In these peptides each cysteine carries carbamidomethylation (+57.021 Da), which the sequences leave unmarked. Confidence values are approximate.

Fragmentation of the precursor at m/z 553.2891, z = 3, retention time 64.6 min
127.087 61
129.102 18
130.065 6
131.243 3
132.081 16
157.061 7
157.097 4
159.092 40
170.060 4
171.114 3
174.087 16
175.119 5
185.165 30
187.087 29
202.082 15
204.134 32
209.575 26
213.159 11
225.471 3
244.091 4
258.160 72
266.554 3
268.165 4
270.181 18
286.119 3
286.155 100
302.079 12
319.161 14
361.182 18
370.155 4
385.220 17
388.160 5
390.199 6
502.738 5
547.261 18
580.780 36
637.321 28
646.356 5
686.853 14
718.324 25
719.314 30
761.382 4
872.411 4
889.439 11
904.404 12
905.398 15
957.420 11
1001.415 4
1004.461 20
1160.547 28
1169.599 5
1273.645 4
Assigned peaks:
y1-H2O+: 129.102
int. GV: 157.097
W immonium: 159.092
int. IG: 171.114
int. VI-CO: 185.165
y4-NH3++: 187.087
y2+: 204.134
int. VI: 213.159
int. DQ: 244.091
a2+: 258.160
int. VIG: 270.181
b2+: 286.155
y3+: 319.161
b3+: 385.220
y4+: 390.199
y9++: 502.738
y11++: 580.780
y12++: 637.321
y6+: 646.356
y13++: 686.853
y7+: 761.382
y8-NH3+: 872.411
y8+: 889.439
y9+: 1004.461
y11+: 1160.547
y12+: 1273.645
Sequence: VWVIGVDQDQKADGK
Chance of being right: 99%
Modifications: none
Molecular formula: C73H116N20O24
Monoisotopic mass: 1656.8471 Da
Precursor mass error: -1.0 ppm
Bonds covered: 10 of 14
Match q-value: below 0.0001
Protein match: BMP family ABC transporter substrate-binding protein (BSQ49_11380, A0A3Q8CY96)
Residues: 248-262
Organism: Liquorilactobacillus hordei
Precursor neutral mass: 1656.845 Da

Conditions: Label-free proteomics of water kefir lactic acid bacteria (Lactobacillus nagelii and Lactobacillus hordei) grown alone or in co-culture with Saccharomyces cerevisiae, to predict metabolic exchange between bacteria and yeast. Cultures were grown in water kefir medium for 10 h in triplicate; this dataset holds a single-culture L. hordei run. Digest: trypsin. Note that the data were acquired on Q Exactive HF with HCD fragmentation.